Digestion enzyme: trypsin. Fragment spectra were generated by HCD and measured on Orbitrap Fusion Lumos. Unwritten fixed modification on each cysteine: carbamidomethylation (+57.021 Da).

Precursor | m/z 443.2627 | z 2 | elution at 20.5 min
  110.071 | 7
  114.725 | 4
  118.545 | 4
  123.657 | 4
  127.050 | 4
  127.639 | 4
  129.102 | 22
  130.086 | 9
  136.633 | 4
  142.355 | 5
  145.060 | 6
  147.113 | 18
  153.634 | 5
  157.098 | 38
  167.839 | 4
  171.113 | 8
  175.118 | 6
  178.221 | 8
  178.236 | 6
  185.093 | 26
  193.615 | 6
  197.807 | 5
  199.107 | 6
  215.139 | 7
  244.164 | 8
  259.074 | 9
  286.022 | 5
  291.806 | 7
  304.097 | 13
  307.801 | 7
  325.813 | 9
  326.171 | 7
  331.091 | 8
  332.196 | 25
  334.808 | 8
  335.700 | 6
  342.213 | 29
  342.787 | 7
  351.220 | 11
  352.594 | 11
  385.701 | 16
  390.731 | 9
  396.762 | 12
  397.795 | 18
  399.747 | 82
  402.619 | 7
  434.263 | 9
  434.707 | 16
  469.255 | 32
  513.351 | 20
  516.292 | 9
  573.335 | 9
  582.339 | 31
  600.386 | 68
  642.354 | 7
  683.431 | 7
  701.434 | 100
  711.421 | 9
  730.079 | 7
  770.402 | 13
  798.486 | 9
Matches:
  SPTSLRPK: 0.99
PTMs: none
Elemental formula: C38H68N12O12
Monoisotopic mass: 884.5080 Da
Error: +3.3 ppm
Share of listed intensity explained: 54%
Backbone bonds with an ion: 6 of 7
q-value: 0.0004
Residues the ladder does not order: L5-R6
Labelled peaks: [(701.434, "y6+"), (399.747, "y7++"), (600.386, "y5+"), (157.098, "a2+"), (342.213, "y6-H2O++"), (185.093, "b2+"), (129.102, "y1-H2O+"), (513.351, "y4+"), (147.113, "y1+"), (351.220, "y6++"), (130.086, "y1-NH3+"), (434.263, "p-H2O++"), (798.486, "y7+"), (171.113, "int. PT-CO"), (244.164, "y2+"), (642.354, "b6+"), (683.431, "y6-H2O+"), (199.107, "int. PT")]